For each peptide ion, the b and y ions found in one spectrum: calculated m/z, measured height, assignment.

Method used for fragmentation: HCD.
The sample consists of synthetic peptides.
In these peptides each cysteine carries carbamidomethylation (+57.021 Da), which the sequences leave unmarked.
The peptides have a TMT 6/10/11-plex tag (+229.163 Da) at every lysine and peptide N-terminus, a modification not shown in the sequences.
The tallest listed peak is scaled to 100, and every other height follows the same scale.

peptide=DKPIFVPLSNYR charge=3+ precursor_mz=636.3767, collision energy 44
175.119	74	y1
338.182	17	y2
345.197	100	b1
351.731	56	b2 2+
375.201	3	y6 2+
400.258	39	b3 2+
452.225	7	y3
456.800	87	b4 2+
530.334	76	b5 2+
539.257	18	y4
579.868	26	b6 2+
628.394	1	b7 2+
652.341	10	y5
702.455	7	b2
749.394	48	y6
781.966	6	y11 2+
799.508	3	b3
848.462	8	y7
912.592	5	b4
995.531	10	y8
1059.660	6	b5
1108.615	3	y9
1158.729	2	b6
1205.668	14	y10

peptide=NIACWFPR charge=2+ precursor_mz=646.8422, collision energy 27
175.119	20	y1
272.172	49	y2
344.213	58	b1
419.240	18	y3
457.297	57	b2
528.334	33	b3
605.319	11	y4
688.365	53	b4
765.350	22	y5
836.387	45	y6
874.444	50	b5
1021.513	100	b6
1118.565	11	b7

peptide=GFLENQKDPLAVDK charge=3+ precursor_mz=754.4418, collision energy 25
188.642	1	y1 2+
376.276	13	y1
491.303	3	y2
590.371	3	y3
638.377	5	b7 2+
661.408	3	y4
672.419	1	y8 2+
676.387	2	b4
695.890	100	b8 2+
736.448	2	y9 2+
744.417	1	b9 2+
793.469	3	y10 2+
800.959	5	b10 2+
836.477	4	b11 2+
857.991	1	y11 2+
871.545	27	y6
886.011	2	b12 2+
914.533	1	y12 2+
943.525	8	b13 2+